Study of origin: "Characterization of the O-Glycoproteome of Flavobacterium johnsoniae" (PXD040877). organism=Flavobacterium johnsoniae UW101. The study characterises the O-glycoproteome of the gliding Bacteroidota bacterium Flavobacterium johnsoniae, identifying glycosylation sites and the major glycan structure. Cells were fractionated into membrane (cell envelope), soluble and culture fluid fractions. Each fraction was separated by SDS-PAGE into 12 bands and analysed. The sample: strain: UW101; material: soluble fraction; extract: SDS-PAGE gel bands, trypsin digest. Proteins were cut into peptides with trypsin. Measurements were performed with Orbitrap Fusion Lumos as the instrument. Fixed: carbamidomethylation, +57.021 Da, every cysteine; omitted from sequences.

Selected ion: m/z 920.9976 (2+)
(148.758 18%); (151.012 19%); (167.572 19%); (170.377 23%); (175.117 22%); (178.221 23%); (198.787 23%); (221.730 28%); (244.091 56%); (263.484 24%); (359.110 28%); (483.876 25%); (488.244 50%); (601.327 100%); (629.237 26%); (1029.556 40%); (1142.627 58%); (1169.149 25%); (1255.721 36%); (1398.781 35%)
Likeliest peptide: DQITQIITVLDIPESR
ID confidence: 0.90
Other contenders: nothing close
Mods: none | Chemical formula: C80H137N21O28 | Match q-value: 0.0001 | Protein: RNA-binding S4 domain protein (Fjoh_0051, A5FNY0) | Protein's organism: Flavobacterium johnsoniae | Measured neutral mass: 1839.981 Da
Annotated peaks:
| m/z | ion |
|---|---|
| 175.12 | y1 +R |
| 488.24 | y4 +PES |
| 601.33 | y5 +I |
| 1029.56 | y9 |
| 1142.63 | y10 +I |
| 1255.72 | y11 +I |
| 244.09 | b2 +DQ |